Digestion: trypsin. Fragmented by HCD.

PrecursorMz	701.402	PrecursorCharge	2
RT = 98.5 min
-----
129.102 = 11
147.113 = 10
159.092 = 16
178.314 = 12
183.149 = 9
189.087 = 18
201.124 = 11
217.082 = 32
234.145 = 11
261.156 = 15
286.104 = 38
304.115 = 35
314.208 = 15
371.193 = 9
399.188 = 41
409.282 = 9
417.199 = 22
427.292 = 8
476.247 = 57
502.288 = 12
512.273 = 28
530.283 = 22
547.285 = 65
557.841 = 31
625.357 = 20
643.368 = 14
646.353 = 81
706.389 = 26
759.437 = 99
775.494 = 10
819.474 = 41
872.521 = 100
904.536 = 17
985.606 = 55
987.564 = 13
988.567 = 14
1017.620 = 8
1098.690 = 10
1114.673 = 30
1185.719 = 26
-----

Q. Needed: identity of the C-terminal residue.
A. It is lysine (K).

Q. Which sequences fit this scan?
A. SESLLLLVASQNK
Confidence: confident, 99%

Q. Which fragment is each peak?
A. 872.521 (y8), 759.437 (y7), 646.353 (y6), 547.285 (y5), 476.247 (y4), 985.606 (y9), 399.188 (b4-H2O), 286.104 (b3-H2O), 304.115 (b3), 217.082 (b2), 512.273 (b5-H2O), 1185.719 (y11), 417.199 (b4), 530.283 (b5), 625.357 (b6-H2O), 189.087 (a2), 261.156 (y2), 314.208 (int. SLL), 643.368 (b6), 502.288 (a5), 201.124 (int. SL), 129.102 (y1-H2O), 147.113 (y1), 1098.690 (y10), 427.292 (int. SLLL)

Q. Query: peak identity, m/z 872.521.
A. The ion at m/z 872.521 is y8, corresponding to the last 8 residues (LLVASQNK), charge 1+.

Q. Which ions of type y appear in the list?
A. y1, y2, y4, y5, y6, y7, y8, y9, y10 and y11.

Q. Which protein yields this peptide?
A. Low-density lipoprotein receptor-related protein 2 (LRP2, P98164), residues 1433 to 1445.

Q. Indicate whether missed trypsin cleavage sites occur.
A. No missed cleavages.